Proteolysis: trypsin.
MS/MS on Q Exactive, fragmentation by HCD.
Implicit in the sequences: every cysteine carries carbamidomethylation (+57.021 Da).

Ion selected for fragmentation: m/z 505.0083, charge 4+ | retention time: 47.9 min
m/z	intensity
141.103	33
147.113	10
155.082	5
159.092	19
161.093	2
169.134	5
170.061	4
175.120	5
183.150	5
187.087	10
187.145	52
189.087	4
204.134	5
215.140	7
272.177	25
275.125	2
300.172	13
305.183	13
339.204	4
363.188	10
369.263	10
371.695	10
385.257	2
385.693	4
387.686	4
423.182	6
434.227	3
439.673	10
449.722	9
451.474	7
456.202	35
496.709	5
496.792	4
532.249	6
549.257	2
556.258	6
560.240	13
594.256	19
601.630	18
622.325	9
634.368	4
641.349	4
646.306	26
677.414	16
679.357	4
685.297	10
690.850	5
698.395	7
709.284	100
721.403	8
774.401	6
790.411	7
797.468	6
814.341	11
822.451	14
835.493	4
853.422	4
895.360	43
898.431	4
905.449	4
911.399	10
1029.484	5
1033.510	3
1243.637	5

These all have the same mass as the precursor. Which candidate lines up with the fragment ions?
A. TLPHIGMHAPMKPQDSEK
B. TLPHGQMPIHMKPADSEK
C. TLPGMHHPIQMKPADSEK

C, namely TLPGMHHPIQMKPADSEK. Matched b and y ion counts: 5 for A, 10 for B and 15 for C.

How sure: 99%
Identified fragments:
mz,ion
147.113,y1
363.188,y3
549.257,y5
275.125,y5(2+)
646.306,y6
774.401,y7
905.449,y8
1033.510,y9
1243.637,y11
622.325,y11(2+)
690.850,y12(2+)
853.422,y15(2+)
601.630,y16(3+)
451.474,y16(4+)
215.140,b2
387.686,b7(2+)
187.145,a2
339.204,internal PIQ
423.182,internal PGMH
560.240,internal PGMHH